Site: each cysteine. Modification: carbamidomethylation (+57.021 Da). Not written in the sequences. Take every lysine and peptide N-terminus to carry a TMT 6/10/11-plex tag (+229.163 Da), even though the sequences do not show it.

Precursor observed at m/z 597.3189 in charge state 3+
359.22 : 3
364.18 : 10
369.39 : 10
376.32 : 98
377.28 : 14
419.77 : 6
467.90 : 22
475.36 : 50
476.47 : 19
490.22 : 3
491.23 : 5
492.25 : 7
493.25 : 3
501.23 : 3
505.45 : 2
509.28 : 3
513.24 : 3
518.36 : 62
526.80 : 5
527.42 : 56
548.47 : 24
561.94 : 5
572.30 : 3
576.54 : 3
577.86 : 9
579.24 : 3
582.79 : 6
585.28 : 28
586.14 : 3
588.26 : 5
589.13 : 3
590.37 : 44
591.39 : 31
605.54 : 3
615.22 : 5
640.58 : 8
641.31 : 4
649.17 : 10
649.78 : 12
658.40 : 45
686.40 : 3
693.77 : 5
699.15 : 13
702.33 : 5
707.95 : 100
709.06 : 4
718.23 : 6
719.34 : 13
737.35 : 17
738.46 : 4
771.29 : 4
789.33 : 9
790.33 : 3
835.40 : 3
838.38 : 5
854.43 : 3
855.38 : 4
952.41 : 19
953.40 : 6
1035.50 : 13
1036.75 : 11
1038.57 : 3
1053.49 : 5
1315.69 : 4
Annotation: y(1) +K = 376.32, y(2) +V = 475.36, y(3) +D = 590.37, y(4) +F = 737.35, y(4) 2+ = 369.39, y(5) +T = 838.38, y(5) 2+ = 419.77, y(6) 2+ +Y = 501.23, y(8) 2+ +SS = 588.26, b(3) +EQQ = 615.22, b(4) +S = 702.33, b(5) +S = 789.33, b(6) +Y = 952.41, b(7) +T = 1053.49, b(7) 2+ = 527.42, b(9) +FD = 1315.69, b(9) 2+ = 658.40, b(10) 2+ +V = 707.95, y(3)-H2O = 572.30, y(4)-H2O = 719.34, y(6)-H2O 2+ = 492.25, b(6)-H2O 2+ = 467.90, b(7)-H2O = 1035.50, b(7)-H2O 2+ = 518.36, b(9)-H2O 2+ or b(9)-NH3 2+ = 649.78, y(1) M+1 = 377.28, y(2) M+1 = 476.47, y(4) M+1 = 738.46, b(5) M+1 = 790.33, b(6) M+1 = 953.40
Sequence: EQQSSYTFDVK (confidence 0.99)
Mods: only the fixed ones; Elemental formula: C74[13C]8H126N16[15N]2O26; Calculated mass: 1788.9300 Da; Mass error: +2.7 ppm; Share of listed intensity explained: 74%; Bonds covered: 8 of 10; Organism: Homo sapiens; Precursor neutral mass: 1788.935 Da; Order not fixed by the main ion series: E1-Q3

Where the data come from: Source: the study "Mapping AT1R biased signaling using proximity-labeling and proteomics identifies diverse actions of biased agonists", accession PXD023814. Organism(s): Homo sapiens. The study maps proteins near the angiotensin II type 1 receptor (AT1R) after stimulation with six ligands of different bias (full agonist, partial agonist, G protein-biased and beta-arrestin-biased agonists) at 90 s, 10 min and 60 min, using APEX peroxidase proximity labeling in receptor-overexpressing cells. Biotinylated proteins were enriched and quantified by multiplexed TMT proteomics, with four independent experiments per time point. Doxycycline-induced AT1R-APEX cells, biotin-phenol/H2O2 labeling, TCA precipitation, streptavidin enrichment, LysC/trypsin on-bead digestion, SL-TMT labeling and pooling, Sep-Pak C18; Orbitrap Fusion / Fusion Lumos LC-MS/MS. Sample details: material: cells (streptavidin-enriched proximity-labeled proteins); genotype: doxycycline-inducible AT1R-APEX overexpression; extract: biotin-streptavidin enrichment; method: TMT multiplexed labeling, Orbitrap. Enzyme: trypsin. Which fragmentation method? CID. Fragment m/z values are accurate only to about 0.5.